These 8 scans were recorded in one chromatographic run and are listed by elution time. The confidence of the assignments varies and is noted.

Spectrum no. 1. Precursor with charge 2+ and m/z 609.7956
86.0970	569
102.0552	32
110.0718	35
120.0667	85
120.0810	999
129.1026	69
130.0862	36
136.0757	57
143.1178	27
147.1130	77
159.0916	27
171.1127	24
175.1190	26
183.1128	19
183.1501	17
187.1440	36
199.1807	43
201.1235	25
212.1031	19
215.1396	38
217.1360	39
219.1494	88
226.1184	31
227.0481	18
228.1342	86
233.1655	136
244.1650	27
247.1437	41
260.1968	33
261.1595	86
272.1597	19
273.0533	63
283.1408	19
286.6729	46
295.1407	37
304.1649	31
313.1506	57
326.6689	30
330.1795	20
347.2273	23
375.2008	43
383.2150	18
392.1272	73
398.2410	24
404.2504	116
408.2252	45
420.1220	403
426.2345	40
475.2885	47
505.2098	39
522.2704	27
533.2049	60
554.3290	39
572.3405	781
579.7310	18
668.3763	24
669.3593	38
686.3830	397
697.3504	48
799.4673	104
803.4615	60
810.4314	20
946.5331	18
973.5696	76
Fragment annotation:
| m/z | ion |
|---|---|
| 147.1130 | y1 +K |
| 260.1968 | y2 +I |
| 347.2273 | y3 +S |
| 404.2504 | y4 +G |
| 475.2885 | y5 +A |
| 572.3405 | y6 +P |
| 286.6729 | y6++ |
| 686.3830 | y7 +N |
| 799.4673 | y8 +L |
| 946.5331 | y9 +F |
| 273.0533 | b2 +C[Pyro-carbamidomethyl]E |
| 420.1220 | b3 +F |
| 533.2049 | b4 +L |
| 129.1026 | y1-H2O |
| 130.0862 | y1-NH3 |
| 554.3290 | y6-H2O |
| 668.3763 | y7-H2O |
| 669.3593 | y7-NH3 |
| 392.1272 | a3 |
| 505.2098 | a4 |
| 183.1128 | int(SI-H2O) |
| 201.1235 | int(SI) |
| 212.1031 | int(NP) |
| 226.1184 | int(PAG) |
| 228.1342 | int(LN) |
| 233.1655 | int(FL-CO) |
| 261.1595 | int(FL) |
| 283.1408 | int(NPA) |
| 313.1506 | int(PAGS) |
| 375.2008 | int(FLN) |
| 426.2345 | int(PAGSI) |
| 86.0970 | imm(L/I) |
| 102.0552 | imm(E) |
| 120.0810 | imm(F) |
Best match: C[Pyro-carbamidomethyl]EFLNPAGSIK
Estimated confidence: likely, 75%
Other possibilities: other (long shot, 25%)

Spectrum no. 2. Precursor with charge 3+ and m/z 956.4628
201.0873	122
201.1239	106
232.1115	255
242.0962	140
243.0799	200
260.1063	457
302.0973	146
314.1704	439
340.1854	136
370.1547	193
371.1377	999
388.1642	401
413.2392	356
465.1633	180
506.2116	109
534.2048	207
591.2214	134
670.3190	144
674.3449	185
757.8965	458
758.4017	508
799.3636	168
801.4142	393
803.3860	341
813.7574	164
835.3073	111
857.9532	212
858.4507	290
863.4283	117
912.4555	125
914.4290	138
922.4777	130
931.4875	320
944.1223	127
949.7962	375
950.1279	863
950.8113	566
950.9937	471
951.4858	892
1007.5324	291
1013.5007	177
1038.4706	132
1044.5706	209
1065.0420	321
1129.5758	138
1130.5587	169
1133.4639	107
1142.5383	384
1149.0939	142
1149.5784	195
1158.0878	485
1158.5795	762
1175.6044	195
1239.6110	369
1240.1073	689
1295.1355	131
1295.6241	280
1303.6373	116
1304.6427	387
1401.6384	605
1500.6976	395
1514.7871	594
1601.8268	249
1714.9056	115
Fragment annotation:
| m/z | ion |
|---|---|
| 674.3449 | y5 |
| 803.3860 | y6 +E |
| 931.4875 | y7 +K |
| 1044.5706 | y8 +L |
| 1175.6044 | y9 +M |
| 1304.6427 | y10 +E |
| 1514.7871 | y12 +PI |
| 757.8965 | y12++ |
| 1601.8268 | y13 +S |
| 801.4142 | y13++ |
| 1714.9056 | y14 +L |
| 857.9532 | y14++ |
| 922.4777 | y15++ +E |
| 950.9937 | y16++ +G |
| 1007.5324 | y17++ +L |
| 1065.0420 | y18++ +D |
| 1129.5758 | y19++ +E |
| 1158.0878 | y20++ +G |
| 1239.6110 | y21++ +Y |
| 1303.6373 | y22++ +Q |
| 260.1063 | b2 +QM |
| 388.1642 | b3 +Q |
| 1158.5795 | y9-NH3 |
| 1149.5784 | y20-NH3++ |
| 1295.1355 | y22-NH3++ |
| 242.0962 | b2-H2O |
| 243.0799 | b2-NH3 |
| 370.1547 | b3-H2O |
| 371.1377 | b3-NH3 |
| 534.2048 | b4-NH3 |
| 591.2214 | b5-NH3 |
| 1133.4639 | b10-H2O |
| 232.1115 | a2 |
| 949.7962 | parent-H2O+++ |
| 950.1279 | parent-NH3+++ |
| 201.1239 | int(LS) |
| 302.0973 | int(GED) |
| 340.1854 | int(PIE) |
| 413.2392 | int(LGEL) |
| 465.1633 | int(YGED) |
| 758.4017 | y12++ iso1 |
| 858.4507 | y14++ iso1 |
| 1240.1073 | y21++ iso1 |
Best match: QMQYGEDLGELSPIEMLKEQELER with an M+2 precursor
Estimated confidence: near certain, 99%
Explained intensity: 72%

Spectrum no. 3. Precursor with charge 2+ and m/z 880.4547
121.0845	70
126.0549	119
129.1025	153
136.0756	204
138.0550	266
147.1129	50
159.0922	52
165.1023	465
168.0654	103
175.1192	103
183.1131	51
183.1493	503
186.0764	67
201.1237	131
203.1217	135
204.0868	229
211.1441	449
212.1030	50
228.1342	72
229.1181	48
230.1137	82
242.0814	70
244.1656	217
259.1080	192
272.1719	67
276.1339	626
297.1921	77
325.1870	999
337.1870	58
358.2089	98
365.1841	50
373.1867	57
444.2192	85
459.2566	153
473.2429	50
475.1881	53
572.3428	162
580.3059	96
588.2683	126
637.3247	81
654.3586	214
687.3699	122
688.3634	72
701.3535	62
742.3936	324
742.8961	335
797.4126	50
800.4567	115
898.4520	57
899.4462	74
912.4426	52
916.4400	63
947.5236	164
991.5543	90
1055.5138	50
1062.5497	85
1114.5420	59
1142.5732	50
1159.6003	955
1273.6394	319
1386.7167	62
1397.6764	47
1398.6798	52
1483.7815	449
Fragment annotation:
| m/z | ion |
|---|---|
| 147.1129 | y1 +K |
| 244.1656 | y2 +P |
| 358.2089 | y3 +N |
| 459.2566 | y4 +T |
| 572.3428 | y5 +I |
| 687.3699 | y6 +D |
| 800.4567 | y7 +L |
| 947.5236 | y8 +F |
| 1062.5497 | y9 +D |
| 1159.6003 | y10 +P |
| 580.3059 | y10++ |
| 1273.6394 | y11 +N |
| 637.3247 | y11++ |
| 1386.7167 | y12 +L |
| 1483.7815 | y13 +P |
| 742.3936 | y13++ |
| 276.1339 | b2 +FQ |
| 373.1867 | b3 +P |
| 129.1025 | y1-H2O |
| 1142.5732 | y10-NH3 |
| 797.4126 | y14-H2O++ |
| 259.1080 | b2-NH3 |
| 1055.5138 | b9-NH3 |
| 183.1493 | int(PL-CO) |
| 201.1237 | int(LD-CO) |
| 211.1441 | int(PL) |
| 212.1030 | int(NP) |
| 228.1342 | int(LN) |
| 229.1181 | int(LD) |
| 325.1870 | int(PLN) |
| 473.2429 | int(PDFL) |
| 588.2683 | int(PDFLD) |
| 701.3535 | int(PDFLDI) |
| 742.8961 | y13++ iso1 |
Best match: FQPLNPDFLDITNPK with an M+1 precursor
Estimated confidence: near certain, 99%
Explained intensity: 70%

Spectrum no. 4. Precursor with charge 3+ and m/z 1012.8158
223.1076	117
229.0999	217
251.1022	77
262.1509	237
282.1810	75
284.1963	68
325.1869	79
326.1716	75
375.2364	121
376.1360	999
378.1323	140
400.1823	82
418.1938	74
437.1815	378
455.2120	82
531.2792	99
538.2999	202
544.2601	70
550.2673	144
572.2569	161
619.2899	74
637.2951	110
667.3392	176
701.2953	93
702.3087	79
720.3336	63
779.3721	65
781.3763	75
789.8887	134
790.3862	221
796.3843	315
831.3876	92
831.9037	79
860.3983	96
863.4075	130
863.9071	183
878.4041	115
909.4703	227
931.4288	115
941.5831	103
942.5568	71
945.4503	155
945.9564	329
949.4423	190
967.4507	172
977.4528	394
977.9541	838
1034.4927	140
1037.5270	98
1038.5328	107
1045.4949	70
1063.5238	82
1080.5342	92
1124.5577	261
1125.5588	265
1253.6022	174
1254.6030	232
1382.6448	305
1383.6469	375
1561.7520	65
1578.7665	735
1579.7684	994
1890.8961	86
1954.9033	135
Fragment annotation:
| m/z | ion |
|---|---|
| 262.1509 | y2 +SR |
| 375.2364 | y3 +I |
| 538.2999 | y4 +Y |
| 667.3392 | y5 +E |
| 796.3843 | y6 +E |
| 909.4703 | y7 +I |
| 1037.5270 | y8 +Q |
| 1124.5577 | y9 +S |
| 1253.6022 | y10 +E |
| 1382.6448 | y11 +E |
| 1578.7665 | y13 +PV |
| 789.8887 | y13++ |
| 863.4075 | y14++ +M[Oxidation] |
| 977.4528 | y16++ +PM |
| 251.1022 | b2 +SY |
| 437.1815 | b3 +W |
| 550.2673 | b4 +L |
| 637.2951 | b5 +S |
| 967.4507 | b9 |
| 1080.5342 | b10 +I |
| 1561.7520 | y13-NH3 |
| 781.3763 | y13-NH3++ |
| 945.4503 | y16-CH4SO++ |
| 1383.6469 | y24-NH3++ |
| 619.2899 | b5-H2O |
| 720.3336 | b6-H2O |
| 878.4041 | b8-H2O |
| 949.4423 | b9-H2O |
| 223.1076 | a2 |
| 229.0999 | int(PM) |
| 282.1810 | int(AIP) |
| 326.1716 | int(PVE) |
| 376.1360 | int(PMM[Oxidation]) |
| 455.2120 | int(PVEE) |
| 572.2569 | int(PMM[Oxidation]PV) |
| 701.2953 | int(PMM[Oxidation]PVE) |
| 790.3862 | y13++ iso1 |
| 863.9071 | y14++ iso1 |
| 945.9564 | y16-CH4SO++ iso1 |
| 977.9541 | y16++ iso1 |
| 1038.5328 | y8 iso1 |
| 1125.5588 | y9 iso1 |
| 1254.6030 | y10 iso1 |
| 1579.7684 | y13 iso1 |
Best match: SYWLSTSAAIPMM[Oxidation]PVEESQIEEYISR with an M+3 precursor
Estimated confidence: very likely, 85%
Other possibilities: SYWLSTSAAIPM[Oxidation]MPVEESQIEEYISR with an M+3 precursor (long shot, 15%)
Localization is not certain.
Explained intensity: 85%

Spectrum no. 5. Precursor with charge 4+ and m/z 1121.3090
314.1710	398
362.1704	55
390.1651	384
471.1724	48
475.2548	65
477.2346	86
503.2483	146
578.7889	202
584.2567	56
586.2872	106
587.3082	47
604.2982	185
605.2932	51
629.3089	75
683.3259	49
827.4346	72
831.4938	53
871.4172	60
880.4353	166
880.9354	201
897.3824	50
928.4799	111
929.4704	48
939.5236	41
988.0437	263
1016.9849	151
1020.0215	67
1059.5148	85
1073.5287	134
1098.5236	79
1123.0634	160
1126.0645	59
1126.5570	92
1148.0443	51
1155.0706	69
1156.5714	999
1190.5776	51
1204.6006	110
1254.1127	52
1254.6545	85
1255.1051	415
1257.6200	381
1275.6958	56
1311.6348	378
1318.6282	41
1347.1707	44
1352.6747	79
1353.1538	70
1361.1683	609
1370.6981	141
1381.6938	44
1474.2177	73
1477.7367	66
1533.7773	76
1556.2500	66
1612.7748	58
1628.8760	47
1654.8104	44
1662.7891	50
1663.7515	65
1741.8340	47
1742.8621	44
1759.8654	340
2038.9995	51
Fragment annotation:
| m/z | ion |
|---|---|
| 827.4346 | y6 |
| 928.4799 | y7 +T |
| 1059.5148 | y8 +M |
| 1156.5714 | y9 +P |
| 578.7889 | y9++ |
| 1257.6200 | y10 +T |
| 629.3089 | y10++ |
| 1370.6981 | y11 +L |
| 1533.7773 | y12 +Y |
| 1662.7891 | y13 +E |
| 1759.8654 | y14 +P |
| 880.4353 | y14++ |
| 314.1710 | b3 +DVV |
| 477.2346 | b4 +Y |
| 1381.6938 | b12 |
| 2038.9995 | b18 |
| 1020.0215 | b18++ |
| 1126.0645 | b20++ +PD |
| 1190.5776 | b21++ +E |
| 1255.1051 | b22++ +E |
| 1311.6348 | b23++ +I |
| 1361.1683 | b24++ +V |
| 1474.2177 | b26++ +PE |
| 1352.6747 | y11-H2O |
| 1741.8340 | y14-H2O |
| 1742.8621 | y14-NH3 |
| 871.4172 | y14-H2O++ |
| 390.1651 | int(PEY) |
| 471.1724 | int(PDEE) |
| 475.2548 | int(YLTP) |
| 503.2483 | int(YPLE) |
| 584.2567 | int(PDEEI) |
| 604.2982 | int(PEYLT) |
| 683.3259 | int(PDEEIV) |
| 880.9354 | y14++ iso1 |
| 1126.5570 | b20++ iso1 |
Best match: DVVYPLESELVHGVRDVMPDEEIVPEYLTPMTFQEYLK with an M+2 precursor
Estimated confidence: very likely, 90%
Explained intensity: 75%

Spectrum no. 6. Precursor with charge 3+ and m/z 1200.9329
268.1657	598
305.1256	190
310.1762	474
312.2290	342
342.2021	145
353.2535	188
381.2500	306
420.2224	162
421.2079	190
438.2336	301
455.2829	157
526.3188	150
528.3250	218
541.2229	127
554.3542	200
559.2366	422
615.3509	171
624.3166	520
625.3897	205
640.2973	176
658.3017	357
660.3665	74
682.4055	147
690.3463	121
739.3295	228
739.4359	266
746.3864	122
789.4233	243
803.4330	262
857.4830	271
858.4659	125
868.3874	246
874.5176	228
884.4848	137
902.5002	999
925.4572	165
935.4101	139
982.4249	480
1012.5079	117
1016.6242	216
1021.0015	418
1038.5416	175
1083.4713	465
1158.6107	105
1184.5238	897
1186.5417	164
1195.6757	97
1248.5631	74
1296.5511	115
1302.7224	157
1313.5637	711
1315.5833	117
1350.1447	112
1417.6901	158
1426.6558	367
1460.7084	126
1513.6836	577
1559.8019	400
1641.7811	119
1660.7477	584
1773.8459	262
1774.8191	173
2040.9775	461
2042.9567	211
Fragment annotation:
| m/z | ion |
|---|---|
| 310.1762 | y2 +YK |
| 438.2336 | y3 +Q |
| 624.3166 | y4 +W |
| 739.3295 | y5 +D |
| 868.3874 | y6 +E |
| 982.4249 | y7 +N |
| 1083.4713 | y8 +T |
| 1184.5238 | y9 +T |
| 1313.5637 | y10 +E |
| 1426.6558 | y11 +L |
| 1513.6836 | y12 +S |
| 1660.7477 | y13 +F |
| 1773.8459 | y14 +L |
| 2040.9775 | y17 +PGL |
| 1021.0015 | y17++ |
| 312.2290 | b3 +VLV |
| 554.3542 | b5 +LE |
| 625.3897 | b6 +A |
| 682.4055 | b7 +G |
| 739.4359 | b8 +G |
| 902.5002 | b9 +Y |
| 1460.7084 | b15 |
| 1559.8019 | b16 +V |
| 420.2224 | y3-H2O |
| 421.2079 | y3-NH3 |
| 1296.5511 | y10-NH3 |
| 884.4848 | b9-H2O |
| 268.1657 | int(PGL) |
| 342.2021 | int(VLE) |
| 381.2500 | int(PGLL) |
| 455.2829 | int(LVLE) |
| 559.2366 | int(PSATSD) |
| 615.3509 | int(PGLLFS) |
Best match: VLVLEAGGYPSATSDVPGLLFSLETTNEDWQYK with an M+1 precursor
Estimated confidence: near certain, 99%
Explained intensity: 70%

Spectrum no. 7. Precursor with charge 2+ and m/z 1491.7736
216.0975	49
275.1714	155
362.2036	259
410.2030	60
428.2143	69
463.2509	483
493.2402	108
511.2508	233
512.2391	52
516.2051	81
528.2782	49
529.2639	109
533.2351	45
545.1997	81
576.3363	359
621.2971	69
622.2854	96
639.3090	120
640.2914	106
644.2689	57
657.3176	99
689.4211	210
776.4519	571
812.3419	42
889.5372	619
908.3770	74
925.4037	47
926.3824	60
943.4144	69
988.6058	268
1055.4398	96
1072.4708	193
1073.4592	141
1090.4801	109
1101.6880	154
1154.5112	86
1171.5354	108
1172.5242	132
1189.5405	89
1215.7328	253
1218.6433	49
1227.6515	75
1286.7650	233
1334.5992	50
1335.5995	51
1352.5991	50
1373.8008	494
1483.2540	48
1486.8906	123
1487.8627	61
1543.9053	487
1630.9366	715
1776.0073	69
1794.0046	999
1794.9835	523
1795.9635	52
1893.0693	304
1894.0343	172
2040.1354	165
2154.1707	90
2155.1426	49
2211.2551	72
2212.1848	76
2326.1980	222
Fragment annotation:
| m/z | ion |
|---|---|
| 275.1714 | y3 +GAK |
| 362.2036 | y4 +S |
| 463.2509 | y5 +T |
| 576.3363 | y6 +L |
| 689.4211 | y7 +L |
| 776.4519 | y8 +S |
| 889.5372 | y9 +L |
| 988.6058 | y10 +V |
| 1101.6880 | y11 +L |
| 1215.7328 | y12 +N |
| 1286.7650 | y13 +A |
| 1373.8008 | y14 +S |
| 1486.8906 | y15 +L |
| 1543.9053 | y16 +G |
| 1630.9366 | y17 +S |
| 1794.0046 | y18 +Y |
| 1893.0693 | y19 +V |
| 2040.1354 | y20 +F |
| 2154.1707 | y21 +N |
| 1227.6515 | y24++ +QN[Deamidated]G |
| 428.2143 | b4 |
| 529.2639 | b5 +T |
| 657.3176 | b6 +Q |
| 943.4144 | b9 +N[Deamidated]GN |
| 1090.4801 | b10 +F |
| 1189.5405 | b11 +V |
| 1352.5991 | b12 +Y |
| 1776.0073 | y18-H2O |
| 1218.6433 | y24-H2O++ |
| 410.2030 | b4-H2O |
| 511.2508 | b5-H2O |
| 512.2391 | b5-NH3 |
| 639.3090 | b6-H2O |
| 640.2914 | b6-NH3 |
| 812.3419 | b8-NH3 |
| 925.4037 | b9-H2O |
| 926.3824 | b9-NH3 |
| 1072.4708 | b10-H2O |
| 1073.4592 | b10-NH3 |
| 1171.5354 | b11-H2O |
| 1172.5242 | b11-NH3 |
| 1334.5992 | b12-H2O |
| 1335.5995 | b12-NH3 |
| 1483.2540 | parent-NH3++ |
| 216.0975 | int(NT) |
Best match: ELANTQN[Deamidated]GNFVYSGLSANLVLSLLTSGAK
Estimated confidence: likely, 75%
Other possibilities: other (long shot, 25%)

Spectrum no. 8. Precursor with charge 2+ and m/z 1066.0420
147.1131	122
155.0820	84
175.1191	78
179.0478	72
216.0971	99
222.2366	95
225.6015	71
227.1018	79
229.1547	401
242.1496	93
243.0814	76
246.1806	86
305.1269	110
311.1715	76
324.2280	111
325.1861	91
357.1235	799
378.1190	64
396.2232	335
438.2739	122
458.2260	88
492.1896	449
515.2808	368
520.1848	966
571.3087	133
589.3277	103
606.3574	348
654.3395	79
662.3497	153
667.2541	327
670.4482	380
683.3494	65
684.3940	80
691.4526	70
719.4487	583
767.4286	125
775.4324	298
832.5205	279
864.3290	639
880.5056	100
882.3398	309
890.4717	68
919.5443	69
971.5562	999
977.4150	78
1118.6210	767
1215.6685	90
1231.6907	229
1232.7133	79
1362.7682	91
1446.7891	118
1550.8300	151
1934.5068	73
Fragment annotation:
| m/z | ion |
|---|---|
| 147.1131 | y1 +K |
| 246.1806 | y2 +V |
| 515.2808 | y5 +GPD |
| 662.3497 | y6 +F |
| 775.4324 | y7 +L |
| 971.5562 | y9 +PV |
| 1118.6210 | y10 +F |
| 1446.7891 | y13 +NTL |
| 229.1547 | y2-NH3 |
| 357.1235 | b3-NH3 |
| 520.1848 | b4-NH3 |
| 667.2541 | b5-NH3 |
| 882.3398 | b7-NH3 |
| 155.0820 | int(GP) |
| 216.0971 | int(NT) |
Best match: C[Carbamidomethyl]VNYFNTLFPVLFGPDVK with an M+1 precursor
Estimated confidence: near certain, 99%
Explained intensity: 50%

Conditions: Organism of origin: Psylliodes chrysocephalus. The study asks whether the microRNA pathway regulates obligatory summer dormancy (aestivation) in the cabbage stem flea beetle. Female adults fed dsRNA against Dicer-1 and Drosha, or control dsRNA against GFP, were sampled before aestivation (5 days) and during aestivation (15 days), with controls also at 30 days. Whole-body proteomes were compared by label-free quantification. Proteins were subjected to digestion with trypsin. Precursors were fragmented using HCD; instrument: Q Exactive.